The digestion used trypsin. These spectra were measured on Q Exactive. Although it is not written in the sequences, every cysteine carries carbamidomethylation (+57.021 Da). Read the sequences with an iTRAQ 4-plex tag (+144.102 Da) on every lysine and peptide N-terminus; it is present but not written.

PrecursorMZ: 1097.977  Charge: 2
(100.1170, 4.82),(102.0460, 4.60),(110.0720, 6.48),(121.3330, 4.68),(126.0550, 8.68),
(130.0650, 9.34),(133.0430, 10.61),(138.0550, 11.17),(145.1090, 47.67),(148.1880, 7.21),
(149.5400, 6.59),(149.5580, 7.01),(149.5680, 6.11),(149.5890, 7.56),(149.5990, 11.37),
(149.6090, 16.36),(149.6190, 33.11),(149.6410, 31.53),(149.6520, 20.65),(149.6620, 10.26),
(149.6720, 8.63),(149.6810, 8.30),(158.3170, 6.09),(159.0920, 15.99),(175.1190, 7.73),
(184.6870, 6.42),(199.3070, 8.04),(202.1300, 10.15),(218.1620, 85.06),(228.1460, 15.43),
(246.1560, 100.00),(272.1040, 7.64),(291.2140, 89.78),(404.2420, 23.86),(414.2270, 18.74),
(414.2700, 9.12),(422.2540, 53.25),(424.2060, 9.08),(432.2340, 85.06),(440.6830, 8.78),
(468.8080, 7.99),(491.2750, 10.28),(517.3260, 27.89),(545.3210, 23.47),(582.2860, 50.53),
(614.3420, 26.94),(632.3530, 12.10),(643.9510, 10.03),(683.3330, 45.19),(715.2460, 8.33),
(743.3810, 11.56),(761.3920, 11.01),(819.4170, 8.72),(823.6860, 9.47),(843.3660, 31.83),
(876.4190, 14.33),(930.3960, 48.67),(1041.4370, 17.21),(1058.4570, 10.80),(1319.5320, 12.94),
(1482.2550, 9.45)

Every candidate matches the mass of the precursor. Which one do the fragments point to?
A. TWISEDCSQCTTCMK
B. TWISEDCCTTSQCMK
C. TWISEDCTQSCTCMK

Result: C, TWISEDCTQSCTCMK. A count of matched b and y ions gives 11 for A, 10 for B and 14 for C.

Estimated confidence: firm
Peak annotations: b1 at 246.1560; y1 at 291.2140; a1 at 218.1620; b2 at 432.2340; y2 at 422.2540; y3 at 582.2860; y6 at 930.3960; tag ion at 145.1090; y4 at 683.3330; y5 at 843.3660; a3 at 517.3260; b4-H2O at 614.3420; a2 at 404.2420; b3 at 545.3210; b2-H2O at 414.2270; y7-NH3 at 1041.4370; W immonium at 159.0920; b6 at 876.4190; y9 at 1319.5320; b4 at 632.3530; b5-H2O at 743.3810; b5 at 761.3920; y7 at 1058.4570; C(cam) immonium at 133.0430